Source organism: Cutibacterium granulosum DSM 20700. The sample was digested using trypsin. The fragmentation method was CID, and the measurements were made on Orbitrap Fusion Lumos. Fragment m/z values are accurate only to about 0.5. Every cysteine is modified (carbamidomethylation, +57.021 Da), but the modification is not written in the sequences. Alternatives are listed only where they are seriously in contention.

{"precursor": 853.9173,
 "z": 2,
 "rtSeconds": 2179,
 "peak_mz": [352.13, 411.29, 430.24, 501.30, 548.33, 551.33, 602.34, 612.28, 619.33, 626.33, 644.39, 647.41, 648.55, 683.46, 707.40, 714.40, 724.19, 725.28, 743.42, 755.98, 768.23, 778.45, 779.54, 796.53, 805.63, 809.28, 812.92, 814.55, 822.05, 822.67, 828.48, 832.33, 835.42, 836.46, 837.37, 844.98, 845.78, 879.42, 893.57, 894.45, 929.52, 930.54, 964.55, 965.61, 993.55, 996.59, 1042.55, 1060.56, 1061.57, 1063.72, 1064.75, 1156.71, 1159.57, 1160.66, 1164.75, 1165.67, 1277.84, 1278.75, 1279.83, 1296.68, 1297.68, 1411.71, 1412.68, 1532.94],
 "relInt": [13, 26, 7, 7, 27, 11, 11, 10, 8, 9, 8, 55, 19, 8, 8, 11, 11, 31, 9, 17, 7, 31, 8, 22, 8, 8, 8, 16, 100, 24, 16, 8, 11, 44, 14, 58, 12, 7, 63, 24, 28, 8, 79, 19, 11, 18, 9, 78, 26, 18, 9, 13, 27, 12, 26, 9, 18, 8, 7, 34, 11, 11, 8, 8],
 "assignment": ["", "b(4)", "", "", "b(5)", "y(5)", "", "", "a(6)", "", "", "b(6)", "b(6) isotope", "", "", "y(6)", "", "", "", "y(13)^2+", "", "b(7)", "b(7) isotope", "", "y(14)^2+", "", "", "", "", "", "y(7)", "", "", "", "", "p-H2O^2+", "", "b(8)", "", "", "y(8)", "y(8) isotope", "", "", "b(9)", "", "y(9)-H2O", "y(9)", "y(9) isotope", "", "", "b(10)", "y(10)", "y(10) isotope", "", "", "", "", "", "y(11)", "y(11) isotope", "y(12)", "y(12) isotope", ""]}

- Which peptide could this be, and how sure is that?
  * PVVDHVMTNYSGM(ox)LK (0.99)

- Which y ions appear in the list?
  y5, y6, y7, y8, y9, y10, y11, y12, y13 and y14.